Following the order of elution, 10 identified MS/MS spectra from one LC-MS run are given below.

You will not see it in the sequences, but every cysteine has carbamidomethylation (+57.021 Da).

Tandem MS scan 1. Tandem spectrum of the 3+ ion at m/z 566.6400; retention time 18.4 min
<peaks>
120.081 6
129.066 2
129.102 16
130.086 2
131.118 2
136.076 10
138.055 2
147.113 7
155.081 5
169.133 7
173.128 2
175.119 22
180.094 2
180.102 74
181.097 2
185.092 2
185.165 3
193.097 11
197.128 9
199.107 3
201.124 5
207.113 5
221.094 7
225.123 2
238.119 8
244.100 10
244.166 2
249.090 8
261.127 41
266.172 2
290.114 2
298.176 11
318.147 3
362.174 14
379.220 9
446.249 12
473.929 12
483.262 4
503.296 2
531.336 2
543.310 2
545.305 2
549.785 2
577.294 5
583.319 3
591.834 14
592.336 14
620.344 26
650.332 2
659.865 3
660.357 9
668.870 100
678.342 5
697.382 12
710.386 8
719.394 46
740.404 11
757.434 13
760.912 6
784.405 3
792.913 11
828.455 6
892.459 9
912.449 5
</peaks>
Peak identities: 175.119 = y1, 531.336 = y4, 266.172 = y4^2, 757.434 = y6, 379.220 = y6^2, 543.310 = y9^2, 591.834 = y10^2, 620.344 = y11^2, 668.870 = y12^2, 446.249 = y12^3, 719.394 = y13^2, 792.913 = y14^2, 261.127 = b2, 362.174 = b3, 740.404 = y6-NH3, 583.319 = y10-NH3^2, 659.865 = y12-H2O^2, 660.357 = y12-NH3^2, 710.386 = y13-H2O^2, 760.912 = y14-CH4SO^2, 784.405 = y14-NH3^2, 197.128 = b2-CH4SO, 298.176 = b3-CH4SO, 545.305 = p-CH4SO^3, 155.081 = internal-PG, 173.128 = internal-TV-CO, 181.097 = internal-TP-H2O, 199.107 = internal-TP, 201.124 = internal-TV, 221.094 = internal-M[+15.9949]T-CO, 249.090 = internal-M[+15.9949]T, 592.336 = y10^2 13C
Peptide candidates:
  IM[+15.9949]TPGPTQVPETVRR: very high
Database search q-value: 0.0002

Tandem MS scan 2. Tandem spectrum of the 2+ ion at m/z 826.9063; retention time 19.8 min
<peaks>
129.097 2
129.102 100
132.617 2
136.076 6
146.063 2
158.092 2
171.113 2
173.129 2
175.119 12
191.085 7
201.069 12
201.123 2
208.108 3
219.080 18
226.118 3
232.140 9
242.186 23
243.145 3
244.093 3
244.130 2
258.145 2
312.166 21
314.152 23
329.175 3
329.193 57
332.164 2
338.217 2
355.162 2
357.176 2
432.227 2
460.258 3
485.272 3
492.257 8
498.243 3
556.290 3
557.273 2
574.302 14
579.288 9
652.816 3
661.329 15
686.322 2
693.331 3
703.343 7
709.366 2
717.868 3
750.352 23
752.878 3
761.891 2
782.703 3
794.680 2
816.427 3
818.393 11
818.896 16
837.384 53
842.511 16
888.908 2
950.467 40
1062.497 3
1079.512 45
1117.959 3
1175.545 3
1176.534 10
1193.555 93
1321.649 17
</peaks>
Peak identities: 175.119 = y1, 232.140 = y2, 329.193 = y3, 492.257 = y4, 579.288 = y5, 693.331 = y6, 750.352 = y7, 837.384 = y8, 950.467 = y9, 1079.512 = y10, 1193.555 = y11, 1321.649 = y12, 661.329 = y12^2, 717.868 = y13^2, 219.080 = b2, 332.164 = b3, 460.258 = b4, 574.302 = b5, 703.343 = b6, 816.427 = b7, 158.092 = y1-NH3, 312.166 = y3-NH3, 1175.545 = y11-H2O, 1176.534 = y11-NH3, 652.816 = y12-NH3^2, 752.878 = y14-NH3^2, 201.069 = b2-H2O, 314.152 = b3-H2O, 556.290 = b5-H2O, 557.273 = b5-NH3, 686.322 = b6-NH3, 191.085 = a2, 818.393 = p-NH3^2, 173.129 = internal-SL-CO, 201.123 = internal-SL, 242.186 = internal-LK, 243.145 = internal-KN, 244.093 = internal-NE, 258.145 = internal-LSG, 357.176 = internal-NEL, 485.272 = internal-LKNE, 136.076 = immonium Y, 818.896 = p-NH3^2 13C
Peptide candidates:
  MSLKNELSGNSYPGR: very high
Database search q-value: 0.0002

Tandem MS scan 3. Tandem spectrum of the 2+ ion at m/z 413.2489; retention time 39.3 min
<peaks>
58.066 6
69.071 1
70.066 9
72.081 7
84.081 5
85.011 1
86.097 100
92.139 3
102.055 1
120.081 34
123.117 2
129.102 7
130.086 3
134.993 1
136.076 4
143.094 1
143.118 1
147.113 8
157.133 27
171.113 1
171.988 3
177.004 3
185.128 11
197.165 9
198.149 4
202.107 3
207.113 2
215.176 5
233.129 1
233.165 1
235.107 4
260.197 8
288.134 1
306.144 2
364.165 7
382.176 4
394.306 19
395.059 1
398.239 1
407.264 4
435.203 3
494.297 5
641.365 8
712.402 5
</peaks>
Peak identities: 147.113 = y1, 260.197 = y2, 407.264 = y3, 494.297 = y4, 641.365 = y5, 712.402 = y6, 185.128 = b2, 129.102 = y1-H2O, 130.086 = y1-NH3, 157.133 = a2, 207.113 = internal-FS-CO, 235.107 = internal-FS, 288.134 = internal-AFS-H2O, 306.144 = internal-AFS, 364.165 = internal-FSF-H2O, 382.176 = internal-FSF, 84.081 = immonium K-NH3, 86.097 = immonium L/I, 120.081 = immonium F
Peptide candidates:
  LAFSFLK: very high
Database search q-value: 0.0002

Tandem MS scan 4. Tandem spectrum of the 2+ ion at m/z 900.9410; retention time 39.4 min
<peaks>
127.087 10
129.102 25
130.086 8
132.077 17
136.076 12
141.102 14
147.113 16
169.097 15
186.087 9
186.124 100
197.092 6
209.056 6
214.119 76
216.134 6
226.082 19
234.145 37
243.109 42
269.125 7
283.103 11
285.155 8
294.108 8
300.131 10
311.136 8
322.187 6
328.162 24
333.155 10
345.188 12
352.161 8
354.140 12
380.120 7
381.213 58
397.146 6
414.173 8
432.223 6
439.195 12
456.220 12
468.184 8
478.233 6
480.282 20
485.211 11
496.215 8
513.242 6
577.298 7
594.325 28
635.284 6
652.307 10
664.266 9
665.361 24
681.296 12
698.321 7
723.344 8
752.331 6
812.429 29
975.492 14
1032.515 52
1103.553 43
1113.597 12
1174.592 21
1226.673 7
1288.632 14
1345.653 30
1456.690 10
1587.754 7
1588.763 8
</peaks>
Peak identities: 147.113 = y1, 234.145 = y2, 381.213 = y3, 480.282 = y4, 594.325 = y5, 665.361 = y6, 812.429 = y7, 975.492 = y8, 1032.515 = y9, 1103.553 = y10, 1174.592 = y11, 1288.632 = y12, 1345.653 = y13, 1587.754 = y15, 214.119 = b2, 328.162 = b3, 456.220 = b4, 513.242 = b5, 698.321 = b7, 129.102 = y1-H2O, 130.086 = y1-NH3, 216.134 = y2-H2O, 577.298 = y5-NH3, 1456.690 = y14-NH3, 197.092 = b2-NH3, 311.136 = b3-NH3, 439.195 = b4-NH3, 496.215 = b5-NH3, 681.296 = b7-NH3, 752.331 = b8-NH3, 186.124 = a2, 186.087 = internal-QG, 243.109 = internal-NQ, 285.155 = internal-ANV, 300.131 = internal-NQG, 333.155 = internal-FAN, 414.173 = internal-NQGN, 432.223 = internal-FANV, 136.076 = immonium Y, 1588.763 = y15 13C
Peptide candidates:
  NVNQGNAAGYFANVFSK: very high
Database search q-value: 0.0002

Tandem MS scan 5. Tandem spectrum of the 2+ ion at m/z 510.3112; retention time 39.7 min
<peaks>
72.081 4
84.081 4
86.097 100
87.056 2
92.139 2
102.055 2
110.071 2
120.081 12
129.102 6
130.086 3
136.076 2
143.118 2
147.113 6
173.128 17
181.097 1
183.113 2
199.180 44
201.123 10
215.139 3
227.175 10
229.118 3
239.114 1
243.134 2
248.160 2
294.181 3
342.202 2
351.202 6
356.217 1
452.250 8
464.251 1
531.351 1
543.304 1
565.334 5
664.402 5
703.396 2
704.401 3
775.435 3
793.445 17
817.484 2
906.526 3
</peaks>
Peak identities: 147.113 = y1, 294.181 = y2, 351.202 = y3, 452.250 = y4, 565.334 = y5, 664.402 = y6, 793.445 = y7, 906.526 = y8, 227.175 = b2, 356.217 = b3, 129.102 = y1-H2O, 130.086 = y1-NH3, 775.435 = y7-H2O, 199.180 = a2, 201.123 = internal-EV-CO, 215.139 = internal-LT, 229.118 = internal-EV, 243.134 = internal-IE, 342.202 = internal-IEV, 72.081 = immonium V, 84.081 = immonium K-NH3, 86.097 = immonium L/I, 102.055 = immonium E, 120.081 = immonium F
Peptide candidates:
  LIEVLTGFK: very high
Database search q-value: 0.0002

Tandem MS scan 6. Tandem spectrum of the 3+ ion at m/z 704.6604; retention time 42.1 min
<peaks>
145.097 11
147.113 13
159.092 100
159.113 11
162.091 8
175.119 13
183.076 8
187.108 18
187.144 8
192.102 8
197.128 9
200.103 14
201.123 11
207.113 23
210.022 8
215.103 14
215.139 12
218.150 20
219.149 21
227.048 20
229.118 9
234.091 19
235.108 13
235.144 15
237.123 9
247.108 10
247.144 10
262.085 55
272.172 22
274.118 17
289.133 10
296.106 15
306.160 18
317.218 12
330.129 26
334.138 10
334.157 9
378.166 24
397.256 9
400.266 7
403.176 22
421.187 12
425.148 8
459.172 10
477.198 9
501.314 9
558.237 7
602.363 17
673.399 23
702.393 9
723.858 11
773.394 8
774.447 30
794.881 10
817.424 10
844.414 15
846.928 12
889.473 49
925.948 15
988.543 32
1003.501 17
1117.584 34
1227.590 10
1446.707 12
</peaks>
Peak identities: 147.113 = y1, 218.150 = y2, 317.218 = y3, 159.113 = y3^2, 702.393 = y6, 817.424 = y7, 1003.501 = y8, 1227.590 = y10, 794.881 = y13^2, 844.414 = y14^2, 925.948 = y15^2, 262.085 = b2, 425.148 = b3, 201.123 = y2-NH3, 234.091 = a2, 378.166 = internal-YVD, 159.092 = immonium W
Peptide candidates:
  TCYVDVFSHWDFTHVAK: very high
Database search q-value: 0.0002

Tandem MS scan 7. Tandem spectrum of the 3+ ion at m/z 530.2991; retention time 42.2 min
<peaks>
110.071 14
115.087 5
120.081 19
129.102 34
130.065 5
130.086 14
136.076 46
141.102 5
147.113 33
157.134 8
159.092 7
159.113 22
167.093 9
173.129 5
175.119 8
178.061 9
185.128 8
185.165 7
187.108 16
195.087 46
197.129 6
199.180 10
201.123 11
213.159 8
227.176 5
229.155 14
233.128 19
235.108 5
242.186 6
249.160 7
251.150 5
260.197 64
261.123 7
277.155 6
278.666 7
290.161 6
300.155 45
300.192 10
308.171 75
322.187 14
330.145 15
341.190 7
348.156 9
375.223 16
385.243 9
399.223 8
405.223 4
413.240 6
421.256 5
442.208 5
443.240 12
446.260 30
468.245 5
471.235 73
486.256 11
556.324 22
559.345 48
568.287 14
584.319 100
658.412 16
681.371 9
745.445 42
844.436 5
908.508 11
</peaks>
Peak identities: 147.113 = y1, 260.197 = y2, 375.223 = y3, 446.260 = y4, 559.345 = y5, 658.412 = y6, 745.445 = y7, 908.508 = y8, 195.087 = b2, 308.171 = b3, 471.235 = b4, 584.319 = b5, 681.371 = b6, 341.190 = b6^2, 844.436 = b7, 129.102 = y1-H2O, 130.086 = y1-NH3, 242.186 = y2-H2O, 290.161 = b3-H2O, 167.093 = a2, 443.240 = a4, 556.324 = a5, 157.134 = internal-LA-CO, 159.113 = internal-SV-CO, 185.128 = internal-LA, 185.165 = internal-VL-CO, 187.108 = internal-SV, 213.159 = internal-VL, 233.128 = internal-PY-CO, 249.160 = internal-LY-CO, 251.150 = internal-HL, 261.123 = internal-PY, 277.155 = internal-LY, 300.155 = internal-LAD, 300.192 = internal-SVL, 330.145 = internal-PYS-H2O, 348.156 = internal-PYS, 399.223 = internal-VLAD, 413.240 = internal-LADI, 110.071 = immonium H, 136.076 = immonium Y
Peptide candidates:
  GHLYIPYSVLADIK: very high
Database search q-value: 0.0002

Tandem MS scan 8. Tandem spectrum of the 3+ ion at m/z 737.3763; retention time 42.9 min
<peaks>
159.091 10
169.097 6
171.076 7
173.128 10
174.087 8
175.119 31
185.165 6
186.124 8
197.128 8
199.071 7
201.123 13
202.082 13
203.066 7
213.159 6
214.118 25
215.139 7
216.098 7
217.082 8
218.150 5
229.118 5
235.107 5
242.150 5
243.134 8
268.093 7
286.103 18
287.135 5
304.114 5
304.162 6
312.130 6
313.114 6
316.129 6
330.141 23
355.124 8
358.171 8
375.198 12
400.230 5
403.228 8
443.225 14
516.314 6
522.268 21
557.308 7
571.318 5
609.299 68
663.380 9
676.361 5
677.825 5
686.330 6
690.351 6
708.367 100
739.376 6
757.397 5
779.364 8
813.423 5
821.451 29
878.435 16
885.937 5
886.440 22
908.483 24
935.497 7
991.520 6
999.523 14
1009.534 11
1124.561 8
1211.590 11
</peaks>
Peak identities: 175.119 = y1, 304.162 = y2, 375.198 = y3, 522.268 = y4, 609.299 = y5, 708.367 = y6, 821.451 = y7, 908.483 = y8, 1009.534 = y9, 1124.561 = y10, 1211.590 = y11, 202.082 = b2, 330.141 = b3, 443.225 = b4, 571.318 = b5, 757.397 = b6, 886.440 = b7, 999.523 = b8, 287.135 = y2-NH3, 358.171 = y3-NH3, 690.351 = y6-H2O, 991.520 = y9-H2O, 312.130 = b3-H2O, 313.114 = b3-NH3, 686.330 = b12-H2O^2, 174.087 = a2, 173.128 = internal-IS-CO, 185.165 = internal-IV-CO, 199.071 = internal-DT-H2O, 201.123 = internal-IS, 203.066 = internal-SD, 213.159 = internal-IV, 215.139 = internal-EI-CO, 216.098 = internal-SQ, 217.082 = internal-DT, 235.107 = internal-SF, 242.150 = internal-QL, 243.134 = internal-EI, 286.103 = internal-SDT-H2O, 304.114 = internal-SDT, 316.129 = internal-WE, 557.308 = internal-LKWE, 159.091 = immonium W
Peptide candidates:
  NSQLKWEISDTSIVSFAER: very high
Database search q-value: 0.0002

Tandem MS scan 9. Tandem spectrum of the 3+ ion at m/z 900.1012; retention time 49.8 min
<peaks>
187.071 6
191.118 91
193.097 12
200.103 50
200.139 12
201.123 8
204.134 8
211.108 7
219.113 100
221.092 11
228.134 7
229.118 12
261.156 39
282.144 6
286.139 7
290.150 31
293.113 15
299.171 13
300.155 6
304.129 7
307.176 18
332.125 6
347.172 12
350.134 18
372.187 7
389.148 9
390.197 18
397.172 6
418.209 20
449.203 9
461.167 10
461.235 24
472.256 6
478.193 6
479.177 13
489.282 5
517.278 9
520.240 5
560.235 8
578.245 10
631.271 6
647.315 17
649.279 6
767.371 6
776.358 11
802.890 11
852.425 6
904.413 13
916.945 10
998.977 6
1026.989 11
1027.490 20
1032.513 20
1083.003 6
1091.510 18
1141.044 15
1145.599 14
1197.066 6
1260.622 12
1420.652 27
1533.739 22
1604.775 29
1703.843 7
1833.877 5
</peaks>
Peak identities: 204.134 = y2, 261.156 = y3, 390.197 = y4, 461.235 = y5, 647.315 = y6, 776.358 = y7, 904.413 = y8, 1032.513 = y9, 1145.599 = y10, 1260.622 = y11, 1420.652 = y12, 1533.739 = y13, 767.371 = y13^2, 1604.775 = y14, 802.890 = y14^2, 1703.843 = y15, 852.425 = y15^2, 916.945 = y16^2, 1026.989 = y18^2, 1091.510 = y19^2, 1141.044 = y20^2, 219.113 = b2, 290.150 = b3, 418.209 = b4, 517.278 = b5, 372.187 = y4-H2O, 1083.003 = y19-NH3^2, 191.118 = a2, 489.282 = a5, 187.071 = internal-EG, 193.097 = internal-GY-CO, 200.103 = internal-AQ, 200.139 = internal-QV-CO, 201.123 = internal-VE-CO, 211.108 = internal-VE-H2O, 221.092 = internal-GY, 228.134 = internal-QV, 229.118 = internal-VE, 282.144 = internal-EVA-H2O, 286.139 = internal-VEG, 293.113 = internal-YE, 299.171 = internal-AQV, 300.155 = internal-EVA, 332.125 = internal-EGY-H2O, 347.172 = internal-FAQ, 350.134 = internal-EGY, 389.148 = internal-LCD, 449.203 = internal-VEGY, 479.177 = internal-EGYE, 1027.490 = y18^2 13C
Peptide candidates:
  AFAQVEGYEVALCDIKQEWAEGGK: very high
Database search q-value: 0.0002

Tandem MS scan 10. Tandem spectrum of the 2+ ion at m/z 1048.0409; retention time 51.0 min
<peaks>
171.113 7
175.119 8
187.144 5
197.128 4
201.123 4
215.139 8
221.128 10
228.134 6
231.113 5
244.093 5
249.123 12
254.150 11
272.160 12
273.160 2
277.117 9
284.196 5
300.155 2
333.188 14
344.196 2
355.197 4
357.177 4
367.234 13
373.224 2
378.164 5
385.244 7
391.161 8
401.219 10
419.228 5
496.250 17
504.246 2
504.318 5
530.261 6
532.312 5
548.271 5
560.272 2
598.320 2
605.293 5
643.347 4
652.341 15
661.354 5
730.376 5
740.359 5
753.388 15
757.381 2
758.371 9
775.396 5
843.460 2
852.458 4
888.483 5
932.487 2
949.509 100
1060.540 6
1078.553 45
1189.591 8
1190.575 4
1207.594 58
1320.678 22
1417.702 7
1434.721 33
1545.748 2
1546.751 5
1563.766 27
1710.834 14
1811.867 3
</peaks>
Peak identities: 175.119 = y1, 333.188 = y3, 496.250 = y4, 652.341 = y6, 753.388 = y7, 852.458 = y8, 949.509 = y9, 1078.553 = y10, 1207.594 = y11, 1320.678 = y12, 1434.721 = y13, 1563.766 = y14, 1710.834 = y15, 1811.867 = y16, 171.113 = b2, 284.196 = b3, 385.244 = b4, 532.312 = b5, 661.354 = b6, 775.396 = b7, 888.483 = b8, 932.487 = y9-NH3, 1060.540 = y10-H2O, 1189.591 = y11-H2O, 1190.575 = y11-NH3, 1417.702 = y13-NH3, 1545.748 = y14-H2O, 367.234 = b4-H2O, 643.347 = b6-H2O, 757.381 = b7-H2O, 758.371 = b7-NH3, 504.318 = a5, 187.144 = internal-LT-CO, 197.128 = internal-PV, 201.123 = internal-VT, 215.139 = internal-LT, 221.128 = internal-TF-CO, 228.134 = internal-NL, 231.113 = internal-TF-H2O, 244.093 = internal-EN, 249.123 = internal-TF, 254.150 = internal-GLT-H2O, 272.160 = internal-GLT, 277.117 = internal-FE, 355.197 = internal-PVTG, 357.177 = internal-ENL, 378.164 = internal-TFE, 391.161 = internal-FEN, 419.228 = internal-GLTF, 504.246 = internal-FENL
Peptide candidates:
  LGLTFENLEEPVTGVYGTR: very high
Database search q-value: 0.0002

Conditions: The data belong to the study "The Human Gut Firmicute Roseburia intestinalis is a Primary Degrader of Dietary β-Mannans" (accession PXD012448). Sample: Roseburia intestinalis L1-82. The sample: strain: L1-82; genome: PRJNA30005; medium: YCFA with 0.5% acetylated galactoglucomannan; time: mid-exponential phase. Protein digestion was performed with trypsin. Spectra from Q Exactive, fragmentation method HCD.